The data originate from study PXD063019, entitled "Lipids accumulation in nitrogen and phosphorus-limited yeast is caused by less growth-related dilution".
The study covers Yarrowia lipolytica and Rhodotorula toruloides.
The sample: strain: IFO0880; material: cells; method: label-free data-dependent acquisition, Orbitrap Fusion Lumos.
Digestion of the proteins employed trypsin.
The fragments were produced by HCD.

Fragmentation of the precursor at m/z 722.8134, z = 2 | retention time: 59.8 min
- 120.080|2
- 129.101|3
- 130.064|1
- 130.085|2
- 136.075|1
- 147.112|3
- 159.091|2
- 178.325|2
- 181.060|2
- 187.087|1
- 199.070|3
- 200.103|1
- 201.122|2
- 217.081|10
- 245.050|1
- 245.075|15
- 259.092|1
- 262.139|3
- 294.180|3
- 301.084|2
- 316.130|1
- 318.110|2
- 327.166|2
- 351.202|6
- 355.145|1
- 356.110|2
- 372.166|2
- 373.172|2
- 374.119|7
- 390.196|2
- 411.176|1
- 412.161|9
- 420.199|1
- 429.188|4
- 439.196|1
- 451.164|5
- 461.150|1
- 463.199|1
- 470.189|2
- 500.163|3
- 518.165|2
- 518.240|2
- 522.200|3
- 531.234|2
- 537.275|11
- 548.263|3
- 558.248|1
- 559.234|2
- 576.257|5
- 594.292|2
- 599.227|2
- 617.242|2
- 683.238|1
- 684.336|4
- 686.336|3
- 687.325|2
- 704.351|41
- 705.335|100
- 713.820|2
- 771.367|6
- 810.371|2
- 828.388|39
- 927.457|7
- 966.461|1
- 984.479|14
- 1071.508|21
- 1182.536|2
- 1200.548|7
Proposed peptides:
1. DEESGVGSFFQDK, 0.99
Modifications: none
Molecular formula: C62H89N15O25
Observed mass: 1443.612 Da
Order taken from the database: D1-E2
Matched peaks: {"imm(F)": 120.080, "y1-H2O": 129.101, "y1-NH3": 130.085, "y1": 147.112, "a2": 217.081, "b2": 245.075, "internal EE": 259.092, "y2": 262.139, "b3-H2O": 356.110, "y3-NH3": 373.172, "b3": 374.119, "y3": 390.196, "internal GSFF": 439.196, "b4": 461.150, "b5-H2O": 500.163, "b5": 518.165, "y4": 537.275, "b6-H2O": 599.227, "b6": 617.242, "y5": 684.336, "parent-H2O++": 713.820, "y6": 771.367, "y7-H2O": 810.371, "y7": 828.388, "y8": 927.457, "y9-H2O": 966.461, "y9": 984.479, "y10": 1071.508, "y11-H2O": 1182.536, "y11": 1200.548}